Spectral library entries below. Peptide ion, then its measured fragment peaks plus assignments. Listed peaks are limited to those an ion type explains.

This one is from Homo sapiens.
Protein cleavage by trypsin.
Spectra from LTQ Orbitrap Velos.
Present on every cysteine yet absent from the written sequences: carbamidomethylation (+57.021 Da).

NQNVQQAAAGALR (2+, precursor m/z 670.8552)
243.109 : 100 b2,
885.489 : 90 y9,
226.082 : 69 b2-NH3,
629.372 : 63 y7,
757.432 : 60 y8,
175.119 : 56 y1,
357.151 : 52 b3,
1098.601 : 49 y11,
558.336 : 37 y6,
868.464 : 34 y9-NH3,
984.561 : 30 y10,
487.299 : 26 y5,
340.126 : 25 b3-NH3,
416.260 : 23 y4,
101.071 : 18 Q immonium,
740.409 : 16 y8-NH3,
456.218 : 16 b4,
143.082 : 14 int. AA,
342.177 : 14 int. QNV,
288.203 : 13 y2,
186.123 : 11 int. NV-CO,
271.177 : 10 y2-NH3,
225.098 : 10 b2-H2O,
214.118 : 9 int. NV,
271.140 : 9 int. QAA,
257.124 : 9 int. QQ,
228.135 : 9 int. VQ,
1081.572 : 9 y11-NH3,
200.139 : 9 int. VQ-CO
Certainty: 99%